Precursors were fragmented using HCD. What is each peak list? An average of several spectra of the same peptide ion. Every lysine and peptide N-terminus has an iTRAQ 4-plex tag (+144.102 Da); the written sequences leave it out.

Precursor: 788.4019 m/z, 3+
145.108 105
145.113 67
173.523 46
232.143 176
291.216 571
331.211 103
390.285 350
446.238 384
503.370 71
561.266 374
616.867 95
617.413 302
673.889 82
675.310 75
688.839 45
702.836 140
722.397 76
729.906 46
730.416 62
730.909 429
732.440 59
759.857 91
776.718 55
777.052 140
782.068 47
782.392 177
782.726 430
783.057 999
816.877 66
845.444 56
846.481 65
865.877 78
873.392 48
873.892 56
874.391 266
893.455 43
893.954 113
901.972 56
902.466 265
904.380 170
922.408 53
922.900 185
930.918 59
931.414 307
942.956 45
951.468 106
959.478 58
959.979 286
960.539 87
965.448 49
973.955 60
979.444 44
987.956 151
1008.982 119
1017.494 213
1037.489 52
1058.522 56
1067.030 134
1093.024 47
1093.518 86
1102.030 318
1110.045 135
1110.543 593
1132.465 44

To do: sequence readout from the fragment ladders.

The precursor has m/z 788.4019 and charge 3+, which gives a neutral mass of 2362.184 Da.

y series, reading in from the C-terminus, initial value water plus a proton (19.018):
y1 291.216: +272.198 = K(+144.10)
y2 390.285: +99.069 = V
y3 503.370: +113.085 = L/I
y4 617.413: +114.043 = N
y5 732.440: +115.027 = D
y6 846.481: +114.041 = N
y7 960.539: +114.058 = N
Interval from the last y ion to the full peptide (MH+): 1402.65 = a gap, not read here

b series, reading in from the N-terminus, initial value a proton (1.007):
b1 232.143: +231.136 = S with the terminal +144.10
b2 331.211: +99.068 = V
b3 446.238: +115.027 = D
b4 561.266: +115.028 = D
b5 675.310: +114.044 = N

From b 675.310, y 960.539 and the neutral mass: 728.35 = a gap, not read here

Partial sequence: SVDDN[gap 728.35]NNDNLVK. Mass does not tell L from I, so L stands for either.

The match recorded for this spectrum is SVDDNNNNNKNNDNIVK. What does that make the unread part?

728.35: NNNNK(itraq4), 728.369 by calculation
The whole peptide comes to 2362.184 Da, against 2362.184 measured.

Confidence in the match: very high, 99%
Interpreted peaks: y1 +K at 291.216 | y2 +V at 390.285 | y3 +I at 503.370 | y4 +N at 617.413 | y5 +D at 732.440 | y6 +N at 846.481 | y7 +N at 960.539 | y8 2+ +K at 616.867 | y9 2+ +N at 673.889 | y10 2+ +N at 730.909 | y13 2+ +NNN at 901.972 | y14 2+ +D at 959.478 | b1 +S at 232.143 | b2 +V at 331.211 | b3 +D at 446.238 | b4 +D at 561.266 | b5 +N at 675.310 | b13 2+ at 873.892 | b14 2+ +N at 930.918 | y10-NH3 2+ at 722.397 | y13-NH3 2+ at 893.455 | b14-NH3 2+ at 922.408 | p-H2O 3+ at 782.392 | p-NH3 3+ at 782.726 | whole tag at 145.108 | p-NH3 3+ 13C at 783.057